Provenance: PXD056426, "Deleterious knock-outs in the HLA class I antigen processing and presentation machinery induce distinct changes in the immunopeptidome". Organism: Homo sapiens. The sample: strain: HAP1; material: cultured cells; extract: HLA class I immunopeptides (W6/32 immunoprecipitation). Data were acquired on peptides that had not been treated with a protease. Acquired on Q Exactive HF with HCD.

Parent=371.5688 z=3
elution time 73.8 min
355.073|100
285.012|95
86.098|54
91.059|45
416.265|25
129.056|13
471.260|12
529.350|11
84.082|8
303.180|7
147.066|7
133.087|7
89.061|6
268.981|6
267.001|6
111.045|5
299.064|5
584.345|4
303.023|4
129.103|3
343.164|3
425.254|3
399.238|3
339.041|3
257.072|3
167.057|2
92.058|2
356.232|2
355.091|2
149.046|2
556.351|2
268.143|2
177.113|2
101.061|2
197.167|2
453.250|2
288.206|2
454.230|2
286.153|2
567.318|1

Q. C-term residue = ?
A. Leucine or isoleucine [L/I].

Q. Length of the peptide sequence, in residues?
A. Length: 9 residues.

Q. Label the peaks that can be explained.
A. y2 +RL = 288.206; y3 +Q = 416.265; y4 +I = 529.350; b3 +KLN = 356.232; b4 +D = 471.260; b5 +L = 584.345; y3-NH3 = 399.238; b4-H2O = 453.250; b4-NH3 = 454.230; b5-NH3 = 567.318; a5 = 556.351; int. LND = 343.164; imm. K-NH3 = 84.082; imm. L/I = 86.098

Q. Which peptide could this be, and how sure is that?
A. {"KLNDLIQRL": "near certain"}

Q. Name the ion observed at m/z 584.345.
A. The signal at m/z 584.345 corresponds to b5, namely the first 5 residues (KLNDL), charge 1+.

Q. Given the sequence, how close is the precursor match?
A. Calculation gives m/z 371.5644, hence an error of +11.9 ppm.